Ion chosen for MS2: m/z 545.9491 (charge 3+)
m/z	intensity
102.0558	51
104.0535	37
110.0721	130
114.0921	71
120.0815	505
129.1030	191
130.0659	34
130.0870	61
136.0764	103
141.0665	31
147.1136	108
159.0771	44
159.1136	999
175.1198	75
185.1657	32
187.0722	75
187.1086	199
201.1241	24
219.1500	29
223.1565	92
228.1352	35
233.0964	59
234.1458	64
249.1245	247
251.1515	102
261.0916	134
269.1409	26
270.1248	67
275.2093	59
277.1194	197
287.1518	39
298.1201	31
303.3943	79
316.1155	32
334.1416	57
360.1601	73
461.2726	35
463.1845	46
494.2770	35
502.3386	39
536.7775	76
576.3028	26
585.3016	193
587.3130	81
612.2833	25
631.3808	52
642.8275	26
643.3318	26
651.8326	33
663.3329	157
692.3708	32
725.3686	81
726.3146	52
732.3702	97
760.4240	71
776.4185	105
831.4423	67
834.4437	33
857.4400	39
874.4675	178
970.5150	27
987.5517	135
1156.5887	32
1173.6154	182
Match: SVFEGELNEENLKK (99%)
Formula: C71H114N18O26; Mass error: +6.3 ppm; Intensity explained: 63%; From protein: Protein disulfide-isomerase (Pdi, P54399); Observed mass: 1634.825 Da
Marked peaks:
| m/z | ion |
|---|---|
| 102.0558 | imm(E) |
| 120.0815 | imm(F) |
| 129.1030 | y1-H2O |
| 130.0870 | y1-NH3 |
| 147.1136 | y1 |
| 159.0771 | EG-CO internal |
| 159.1136 | a2 |
| 187.0722 | EG internal |
| 187.1086 | b2 |
| 228.1352 | LN internal |
| 249.1245 | FE-CO internal |
| 275.2093 | y2 |
| 277.1194 | FE internal |
| 316.1155 | EGE internal |
| 334.1416 | FEG internal |
| 463.1845 | FEGE internal |
| 494.2770 | y8++ |
| 502.3386 | y4 |
| 587.3130 | y10++ |
| 631.3808 | y5 |
| 642.8275 | y11-H2O++ |
| 643.3318 | y11-H2O++ isotope |
| 651.8326 | y11++ |
| 725.3686 | y12++ |
| 760.4240 | y6 |
| 857.4400 | y7-NH3 |
| 874.4675 | y7 |
| 987.5517 | y8 |
| 1156.5887 | y10-NH3 |
| 1173.6154 | y10 |

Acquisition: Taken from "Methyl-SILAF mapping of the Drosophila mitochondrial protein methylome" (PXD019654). The material is from Drosophila melanogaster. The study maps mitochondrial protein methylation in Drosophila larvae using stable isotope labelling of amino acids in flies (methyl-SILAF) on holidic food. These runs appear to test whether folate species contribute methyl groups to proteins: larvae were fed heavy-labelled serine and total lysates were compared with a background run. Protein cleavage by trypsin. MS/MS fragmentation: HCD.